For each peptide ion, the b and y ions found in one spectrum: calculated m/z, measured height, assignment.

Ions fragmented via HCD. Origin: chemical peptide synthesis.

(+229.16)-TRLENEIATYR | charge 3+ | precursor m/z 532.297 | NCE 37
175.119 ... 75.0 [y1+]
244.163 ... 18.0 [b2++]
300.705 ... 1.0 [b3++]
331.218 ... 3.0 [b1+]
338.182 ... 12.0 [y2+]
365.226 ... 24.0 [b4++]
422.248 ... 11.0 [b5++]
439.230 ... 22.0 [y3+]
486.769 ... 85.0 [b6++]
510.267 ... 100.0 [y4+]
543.311 ... 46.0 [b7++]
578.830 ... 73.0 [b8++]
623.351 ... 55.0 [y5+]
629.354 ... 48.0 [b9++]
632.836 ... 3.0 [y10++]
710.885 ... 20.0 [b10++]
729.446 ... 4.0 [b4+]
752.394 ... 21.0 [y6+]
843.489 ... 2.0 [b5+]
866.437 ... 29.0 [y7+]
972.531 ... 9.0 [b6+]
995.479 ... 7.0 [y8+]
1085.615 ... 4.0 [b7+]
1108.563 ... 7.0 [y9+]
1156.652 ... 3.0 [b8+]
1257.700 ... 4.0 [b9+]

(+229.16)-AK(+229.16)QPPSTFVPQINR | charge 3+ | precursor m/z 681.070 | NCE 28
393.766 ... 100.0 [b3++]
627.357 ... 50.0 [y5+]
628.343 ... 50.0 [y11++]
658.392 ... 50.0 [b8++]
707.927 ... 50.0 [b9++]

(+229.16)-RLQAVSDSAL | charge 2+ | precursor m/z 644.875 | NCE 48
132.102 ... 49.0 [y1+]
203.139 ... 15.0 [y2+]
386.271 ... 26.0 [b1+]
399.263 ... 21.0 [b5++]
442.779 ... 20.0 [b6++]
499.355 ... 36.0 [b2+]
500.293 ... 100.0 [b7++]
543.809 ... 4.0 [b8++]
627.414 ... 24.0 [b3+]
698.451 ... 28.0 [b4+]
797.519 ... 6.0 [b5+]
884.552 ... 7.0 [b6+]
999.578 ... 33.0 [b7+]
1086.610 ... 3.0 [b8+]

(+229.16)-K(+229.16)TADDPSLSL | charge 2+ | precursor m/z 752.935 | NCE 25
219.134 ... 5.0 [y2+]
495.287 ... 100.0 [b5++]
516.303 ... 12.0 [y5+]
543.813 ... 2.0 [b6++]
587.329 ... 18.0 [b7++]
587.428 ... 1.0 [b1+]
631.330 ... 3.0 [y6+]
643.871 ... 39.0 [b8++]
687.387 ... 31.0 [b9++]
874.540 ... 6.0 [b4+]
918.441 ... 1.0 [y9+]
989.567 ... 17.0 [b5+]
1173.652 ... 2.0 [b7+]
1286.736 ... 2.0 [b8+]

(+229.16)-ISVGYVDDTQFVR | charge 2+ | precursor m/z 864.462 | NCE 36
175.119 ... 46.0 [y1+]
274.187 ... 6.0 [y2+]
343.254 ... 61.0 [b1+]
421.256 ... 7.0 [y3+]
430.286 ... 59.0 [b2+]
529.355 ... 24.0 [b3+]
549.314 ... 6.0 [y4+]
586.376 ... 26.0 [b4+]
650.362 ... 100.0 [y5+]
749.440 ... 31.0 [b5+]
765.389 ... 49.0 [y6+]
848.508 ... 14.0 [b6+]
880.416 ... 7.0 [y7+]
963.535 ... 19.0 [b7+]
979.484 ... 6.0 [y8+]
1078.562 ... 22.0 [b8+]
1142.548 ... 5.0 [y9+]
1179.609 ... 6.0 [b9+]
1199.569 ... 19.0 [y10+]
1298.638 ... 6.0 [y11+]
1307.668 ... 5.0 [b10+]
1385.670 ... 20.0 [y12+]